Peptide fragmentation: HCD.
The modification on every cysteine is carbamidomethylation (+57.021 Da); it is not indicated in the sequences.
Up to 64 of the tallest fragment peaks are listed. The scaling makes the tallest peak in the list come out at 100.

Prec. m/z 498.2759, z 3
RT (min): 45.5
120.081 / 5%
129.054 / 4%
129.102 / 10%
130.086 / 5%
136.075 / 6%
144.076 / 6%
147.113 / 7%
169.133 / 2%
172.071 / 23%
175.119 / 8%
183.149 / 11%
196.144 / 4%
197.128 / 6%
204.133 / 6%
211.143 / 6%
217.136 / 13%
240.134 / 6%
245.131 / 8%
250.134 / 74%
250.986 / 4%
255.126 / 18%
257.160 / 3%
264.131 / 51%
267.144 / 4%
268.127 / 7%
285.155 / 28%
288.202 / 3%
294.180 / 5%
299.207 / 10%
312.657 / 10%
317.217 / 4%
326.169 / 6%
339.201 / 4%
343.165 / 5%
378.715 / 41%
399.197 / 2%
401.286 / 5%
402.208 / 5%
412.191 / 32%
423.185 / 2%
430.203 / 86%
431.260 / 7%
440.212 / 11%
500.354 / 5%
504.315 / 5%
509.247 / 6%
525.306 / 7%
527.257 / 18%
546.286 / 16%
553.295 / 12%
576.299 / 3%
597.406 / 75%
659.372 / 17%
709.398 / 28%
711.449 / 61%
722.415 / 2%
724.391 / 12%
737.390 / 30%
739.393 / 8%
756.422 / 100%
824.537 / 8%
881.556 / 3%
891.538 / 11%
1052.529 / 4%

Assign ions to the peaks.
mz,ion
147.113,y1 +K
204.133,y2 +G
317.217,y3 +L
431.260,y4 +N
546.286,y5 +D
659.372,y6 +L
756.422,y7 +P
378.715,y7(2+)
430.203,b4
527.257,b5 +P
264.131,b5(2+)
312.657,b6(2+) +P
737.390,b7 +L
129.102,y1-18
130.086,y1-17
299.207,y3-18
739.393,y7-17
412.191,b4-18
509.247,b5-18
255.126,b5-18(2+)
402.208,a4
709.398,a7
183.149,PL-28 internal
211.143,PL internal
285.155,NLG internal
326.169,PLD internal
440.212,PLDN internal
553.295,PLDNL internal

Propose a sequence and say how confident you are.
- RGESPPLPLDNLGK (99%)

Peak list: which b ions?
b4, b5, b6 and b7.

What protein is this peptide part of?
Polyunsaturated fatty acid lipoxygenase ALOX15B (ALOX15B, O15296), residues 30 to 43.

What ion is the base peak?
m/z: 756.422 | Ion: y7 | Description: the last 7 residues (PLDNLGK), charge 1+

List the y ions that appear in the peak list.
y1, y2, y3, y4, y5, y6 and y7.